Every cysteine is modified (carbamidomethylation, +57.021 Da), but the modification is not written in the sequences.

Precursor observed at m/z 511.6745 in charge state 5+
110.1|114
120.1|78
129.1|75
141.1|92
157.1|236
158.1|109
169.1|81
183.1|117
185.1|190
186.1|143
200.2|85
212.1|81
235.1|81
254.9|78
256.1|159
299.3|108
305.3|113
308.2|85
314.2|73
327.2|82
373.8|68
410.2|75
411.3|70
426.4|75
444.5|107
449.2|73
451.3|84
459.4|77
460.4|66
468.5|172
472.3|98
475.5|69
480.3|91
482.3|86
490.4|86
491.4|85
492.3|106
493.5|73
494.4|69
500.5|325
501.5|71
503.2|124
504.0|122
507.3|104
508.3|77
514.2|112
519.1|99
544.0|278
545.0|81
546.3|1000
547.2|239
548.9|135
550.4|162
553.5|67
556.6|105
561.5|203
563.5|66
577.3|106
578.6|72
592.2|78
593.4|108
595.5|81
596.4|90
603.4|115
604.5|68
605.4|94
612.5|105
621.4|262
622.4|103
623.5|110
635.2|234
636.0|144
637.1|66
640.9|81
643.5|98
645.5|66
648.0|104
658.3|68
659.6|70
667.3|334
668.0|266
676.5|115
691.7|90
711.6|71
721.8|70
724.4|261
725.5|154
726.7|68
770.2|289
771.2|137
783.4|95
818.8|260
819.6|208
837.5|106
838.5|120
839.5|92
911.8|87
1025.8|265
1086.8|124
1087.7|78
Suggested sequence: GGAGAPPLLGGAPPAFHPVSGHHSLPR
Confidence: 99%
Elemental formula: C116H176N36O30; Mass error: +0.3 ppm; Protein: MIF4G domain-containing protein (TGME49_254940, S8GIF7); Position in protein: 3554-3580; Observed mass: 2553.336 Da; Residues the ladder does not order: G1-A5, P6-L8, L9-A12, A15-H17, V19-G21, S24-R27
Explained peaks: 472.3 = y4 | 373.8 = y6 2+ | 1086.8 = y10 | 721.8 = y13 2+ | 770.2 = y14 2+ | 818.8 = y15 2+ | 546.3 = y15 3+ | 645.5 = y19 3+ | 314.2 = b5 | 621.4 = b8 | 783.4 = b18 2+ | 603.4 = b8-H2O | 110.1 = immonium H | 120.1 = immonium F | 622.4 = b8 isotope | 1087.7 = y10 isotope

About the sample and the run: Organism: Toxoplasma gondii. Proteins were digested with trypsin. Data acquired on Orbitrap Eclipse. Fragment masses are of low resolution, good to about 0.5 m/z.